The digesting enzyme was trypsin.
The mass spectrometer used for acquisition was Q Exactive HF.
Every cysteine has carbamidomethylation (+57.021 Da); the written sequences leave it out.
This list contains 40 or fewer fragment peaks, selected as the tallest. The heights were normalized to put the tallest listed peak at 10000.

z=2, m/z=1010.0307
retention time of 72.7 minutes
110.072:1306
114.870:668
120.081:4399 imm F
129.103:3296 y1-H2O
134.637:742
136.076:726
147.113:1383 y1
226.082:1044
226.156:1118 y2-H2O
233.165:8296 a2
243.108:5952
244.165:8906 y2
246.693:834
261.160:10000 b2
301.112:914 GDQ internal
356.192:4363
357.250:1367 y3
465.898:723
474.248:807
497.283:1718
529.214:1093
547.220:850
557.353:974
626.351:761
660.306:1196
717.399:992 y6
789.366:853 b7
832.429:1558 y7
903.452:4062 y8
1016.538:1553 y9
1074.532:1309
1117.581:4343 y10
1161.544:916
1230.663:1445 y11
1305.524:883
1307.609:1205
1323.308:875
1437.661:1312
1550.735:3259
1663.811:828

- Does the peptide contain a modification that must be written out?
  The answer is no.

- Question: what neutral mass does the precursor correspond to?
  Applying (m/z − 1.00728) × 2 yields 2018.047 Da.

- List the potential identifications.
  LFLDGDQLTLADCSLLPK (99%)

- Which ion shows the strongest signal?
  It is b2 at m/z 261.160: the first 2 residues (LF), charge 1+.

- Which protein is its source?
  Chloride intracellular channel protein 2 (CLIC2, O15247), residues 172 to 189.

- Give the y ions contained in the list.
  y1, y2, y3, y6, y7, y8, y9, y10 and y11.